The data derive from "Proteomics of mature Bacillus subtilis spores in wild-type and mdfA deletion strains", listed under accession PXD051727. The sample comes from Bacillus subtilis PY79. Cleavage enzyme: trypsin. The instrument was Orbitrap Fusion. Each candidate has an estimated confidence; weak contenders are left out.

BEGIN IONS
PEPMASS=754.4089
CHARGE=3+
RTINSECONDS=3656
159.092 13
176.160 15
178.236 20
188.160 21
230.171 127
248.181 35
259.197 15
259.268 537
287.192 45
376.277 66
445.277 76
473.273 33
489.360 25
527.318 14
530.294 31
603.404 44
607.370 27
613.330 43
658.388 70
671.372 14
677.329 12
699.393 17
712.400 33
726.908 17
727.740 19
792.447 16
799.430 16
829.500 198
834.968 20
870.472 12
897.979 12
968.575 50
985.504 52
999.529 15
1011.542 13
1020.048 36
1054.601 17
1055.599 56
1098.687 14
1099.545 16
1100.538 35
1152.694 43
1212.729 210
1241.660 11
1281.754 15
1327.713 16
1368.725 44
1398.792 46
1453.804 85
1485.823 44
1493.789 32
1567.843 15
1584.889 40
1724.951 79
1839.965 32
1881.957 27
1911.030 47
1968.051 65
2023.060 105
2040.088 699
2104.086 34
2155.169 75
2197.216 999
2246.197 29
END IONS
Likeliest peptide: (tmt)-GWGM(ox)VSADNIRPENLK(tmt)
Certainty: confident
Lower-ranked matches: nothing close
Modifications: a TMT 6/10/11-plex tag on the N-terminus, oxidation on M4 and a TMT 6/10/11-plex tag on K16; Monoisotopic mass: 2260.2040 Da; Explained intensity: 29%; Bonds covered: 12 of 15; Organism: Bacillus subtilis; Residues the ladder does not order: A7-D8, I10-R11, P12-E13
Annotated peaks: y1 at 376.277 | y2 at 489.360 | y3 at 603.404 | y5 at 829.500 | y7 at 1098.687 | y8 at 1212.729 | y10 at 1398.792 | y11 at 1485.823 | y12 at 1584.889 | b1 at 287.192 | b2 at 473.273 | b3 at 530.294 | b4 at 677.329 | y6-NH3 at 968.575 | y14-CH4SO at 1724.951 | y15-CH4SO at 1911.030 | b4-CH4SO at 613.330 | b5-CH4SO at 712.400 | b6-CH4SO at 799.430 | b7-CH4SO at 870.472 | b9-CH4SO at 1099.545 | b11-CH4SO at 1368.725 | a1 at 259.197 | a2 at 445.277 | immonium W at 159.092 | intact tag at 230.171